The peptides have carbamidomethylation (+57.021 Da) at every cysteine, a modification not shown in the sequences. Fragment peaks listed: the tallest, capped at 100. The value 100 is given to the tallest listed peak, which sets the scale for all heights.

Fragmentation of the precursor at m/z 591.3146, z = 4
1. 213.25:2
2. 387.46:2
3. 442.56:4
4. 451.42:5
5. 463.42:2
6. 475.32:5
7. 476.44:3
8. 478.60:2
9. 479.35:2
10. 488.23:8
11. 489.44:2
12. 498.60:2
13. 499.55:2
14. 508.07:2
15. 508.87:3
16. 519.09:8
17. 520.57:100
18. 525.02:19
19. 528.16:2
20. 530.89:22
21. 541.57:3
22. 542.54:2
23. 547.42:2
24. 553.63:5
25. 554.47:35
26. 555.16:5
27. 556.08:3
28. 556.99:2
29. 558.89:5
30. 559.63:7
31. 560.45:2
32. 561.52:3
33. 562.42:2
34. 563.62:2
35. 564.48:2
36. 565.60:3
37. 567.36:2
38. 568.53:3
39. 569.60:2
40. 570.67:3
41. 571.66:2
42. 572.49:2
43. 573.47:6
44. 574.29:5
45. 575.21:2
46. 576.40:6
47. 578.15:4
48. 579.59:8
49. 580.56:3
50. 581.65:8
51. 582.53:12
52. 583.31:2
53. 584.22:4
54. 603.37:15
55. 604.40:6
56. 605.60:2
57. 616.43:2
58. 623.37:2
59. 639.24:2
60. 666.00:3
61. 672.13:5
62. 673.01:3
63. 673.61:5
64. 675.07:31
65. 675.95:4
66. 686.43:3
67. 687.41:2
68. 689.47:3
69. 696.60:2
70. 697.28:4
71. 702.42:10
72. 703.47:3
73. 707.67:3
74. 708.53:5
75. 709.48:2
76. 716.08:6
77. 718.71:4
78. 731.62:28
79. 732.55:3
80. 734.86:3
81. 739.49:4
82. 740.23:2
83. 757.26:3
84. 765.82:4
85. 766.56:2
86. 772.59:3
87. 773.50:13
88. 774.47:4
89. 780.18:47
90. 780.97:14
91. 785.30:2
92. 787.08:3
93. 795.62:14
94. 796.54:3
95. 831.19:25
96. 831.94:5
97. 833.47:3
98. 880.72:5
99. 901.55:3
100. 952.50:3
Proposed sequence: RLEAELTTHEPAIQAVQEAGAK
Confidence: 99%
Lower-ranked matches: n/a
Mods: none; Error: +0.2 ppm; Explained intensity: 33%; Backbone bonds with an ion: 6 of 21; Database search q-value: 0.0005; Residues whose order the peaks leave open: R1-A12, E18-K22
Peak assignments:
ion	m/z
y5	475.32
y6	603.37
y7	702.42
y8	773.50
y9	901.55
b12(2+)	675.07
b13(2+)	731.62
b13(3+)	488.23
b14(2+)	795.62
b14(3+)	530.89
b15(2+)	831.19
b15(3+)	554.47
y6 isotope	604.40
y7 isotope	703.47
y8 isotope	774.47

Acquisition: The specimen is from Magallana gigas. Sample conditions: material: gill mitochondria; extract: phosphoprotein-enriched mitochondrial proteins. Cleavage enzyme: trypsin. Low-resolution MS/MS; allow 0.5 m/z on fragment masses.